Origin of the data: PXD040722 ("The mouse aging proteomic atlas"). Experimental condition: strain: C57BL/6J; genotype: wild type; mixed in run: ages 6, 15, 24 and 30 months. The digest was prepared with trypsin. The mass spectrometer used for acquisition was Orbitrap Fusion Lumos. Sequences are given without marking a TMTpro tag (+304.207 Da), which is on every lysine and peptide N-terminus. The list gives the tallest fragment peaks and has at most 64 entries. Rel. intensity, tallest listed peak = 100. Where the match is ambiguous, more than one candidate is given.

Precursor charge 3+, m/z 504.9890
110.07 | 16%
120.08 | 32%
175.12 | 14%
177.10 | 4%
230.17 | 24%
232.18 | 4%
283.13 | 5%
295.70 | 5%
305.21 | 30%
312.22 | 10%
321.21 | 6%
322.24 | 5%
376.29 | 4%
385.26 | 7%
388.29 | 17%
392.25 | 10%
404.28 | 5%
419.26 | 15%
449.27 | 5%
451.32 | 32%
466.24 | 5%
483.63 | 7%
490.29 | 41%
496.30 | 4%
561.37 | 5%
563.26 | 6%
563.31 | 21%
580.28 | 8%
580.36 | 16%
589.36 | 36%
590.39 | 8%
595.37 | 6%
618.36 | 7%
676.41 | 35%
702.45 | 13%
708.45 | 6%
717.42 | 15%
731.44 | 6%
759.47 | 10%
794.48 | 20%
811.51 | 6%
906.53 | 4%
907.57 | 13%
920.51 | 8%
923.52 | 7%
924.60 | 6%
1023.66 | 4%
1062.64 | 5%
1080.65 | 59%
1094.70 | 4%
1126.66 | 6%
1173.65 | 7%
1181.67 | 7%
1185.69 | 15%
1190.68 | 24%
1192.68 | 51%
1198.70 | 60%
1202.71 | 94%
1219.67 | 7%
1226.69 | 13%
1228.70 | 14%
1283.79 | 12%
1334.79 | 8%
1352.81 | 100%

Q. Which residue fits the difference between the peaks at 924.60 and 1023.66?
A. The difference is 99.06, which corresponds to valine (V), residue mass 99.07.

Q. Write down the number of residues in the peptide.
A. It has 8 residues.

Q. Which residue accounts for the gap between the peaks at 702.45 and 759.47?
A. The spacing comes out at 57.02. That corresponds to glycine (G), residue mass 57.02.

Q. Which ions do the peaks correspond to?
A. {"y(1) +K": 451.32, "y(4) +GFR": 811.51, "y(5) +L": 924.60, "y(6) +V": 1023.66, "y(7) +A": 1094.70, "b(1) +N": 419.26, "b(2) +A": 490.29, "b(3) +V": 589.36, "b(4) +L": 702.45, "b(5) +G": 759.47, "b(6) +F": 906.53, "b(7) +R": 1062.64, "y(2)-NH3": 590.39, "y(2)-NH3^2": 295.70, "y(4)-NH3": 794.48, "y(5)-NH3": 907.57, "a(3)": 561.37, "F immonium": 120.08, "cleaved tag": 305.21}

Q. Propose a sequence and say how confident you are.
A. NAVLGFRK (confidence 99%)

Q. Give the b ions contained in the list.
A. b1, b2, b3, b4, b5, b6 and b7.

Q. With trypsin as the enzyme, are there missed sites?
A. Number missed: 1, directly after R7.

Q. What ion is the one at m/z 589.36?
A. mz=589.36; ion=b(3); description=the first 3 residues (NAV), charge 1+